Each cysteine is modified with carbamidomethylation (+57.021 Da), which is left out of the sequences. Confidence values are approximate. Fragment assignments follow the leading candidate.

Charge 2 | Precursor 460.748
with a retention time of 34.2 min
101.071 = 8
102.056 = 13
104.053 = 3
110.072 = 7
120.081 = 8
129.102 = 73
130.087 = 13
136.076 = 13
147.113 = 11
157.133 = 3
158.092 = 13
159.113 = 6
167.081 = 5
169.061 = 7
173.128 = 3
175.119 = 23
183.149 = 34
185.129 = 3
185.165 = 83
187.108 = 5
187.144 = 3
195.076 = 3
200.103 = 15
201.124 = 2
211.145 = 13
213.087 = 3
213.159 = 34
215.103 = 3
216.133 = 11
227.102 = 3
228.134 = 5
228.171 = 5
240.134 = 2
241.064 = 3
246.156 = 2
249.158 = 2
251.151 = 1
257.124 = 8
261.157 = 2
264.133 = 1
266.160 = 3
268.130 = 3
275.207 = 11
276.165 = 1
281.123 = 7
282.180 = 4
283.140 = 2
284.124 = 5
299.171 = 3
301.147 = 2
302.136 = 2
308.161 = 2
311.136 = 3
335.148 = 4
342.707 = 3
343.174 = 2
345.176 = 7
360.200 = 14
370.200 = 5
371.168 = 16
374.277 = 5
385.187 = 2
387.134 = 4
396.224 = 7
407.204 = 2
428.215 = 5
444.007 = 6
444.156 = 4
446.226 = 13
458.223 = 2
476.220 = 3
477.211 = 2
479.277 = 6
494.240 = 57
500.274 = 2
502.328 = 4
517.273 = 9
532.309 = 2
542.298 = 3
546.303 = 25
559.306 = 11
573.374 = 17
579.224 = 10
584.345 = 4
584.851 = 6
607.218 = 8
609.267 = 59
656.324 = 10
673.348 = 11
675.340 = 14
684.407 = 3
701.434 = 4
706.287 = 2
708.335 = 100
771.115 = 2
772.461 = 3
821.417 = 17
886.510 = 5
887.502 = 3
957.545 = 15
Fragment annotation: y1 +R at 175.119 | y2 +T at 276.165 | y3 +M at 407.204 | y4 +S at 494.240 | y5 +D at 609.267 | y6 +V at 708.335 | y7 +L at 821.417 | b2 +VL at 213.159 | y1-NH3 at 158.092 | y4-NH3 at 477.211 | a2 at 185.165 | int(VDS-H2O) at 284.124 | int(VDS) at 302.136 | imm(M) at 104.053
Match: VLVDSMTR (confidence 99%)
Modified residues: none | Chemical formula: C38H69N11O13S | Theoretical neutral mass: 919.4797 Da | Matched intensity: 39% | Bond coverage: 7 of 7 | Precursor neutral mass: 919.481 Da | Order not shown by the fragments: none
Likely co-fragmented peptide: SKETLNPLANAQAQVKK (4+, m/z 460.76): y1 at 147.113 | b2 at 216.133 | y2 at 275.207 | b3 at 345.176 | y3 at 374.277 | b4 at 446.226 | b5 at 559.306 | y5 at 573.374 | b6 at 673.348 | y6 at 701.434 | y8 at 886.510 | y9 at 957.545

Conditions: Sample details: material: cell pellet. The peptides result from digestion with trypsin. Data were collected on Q Exactive.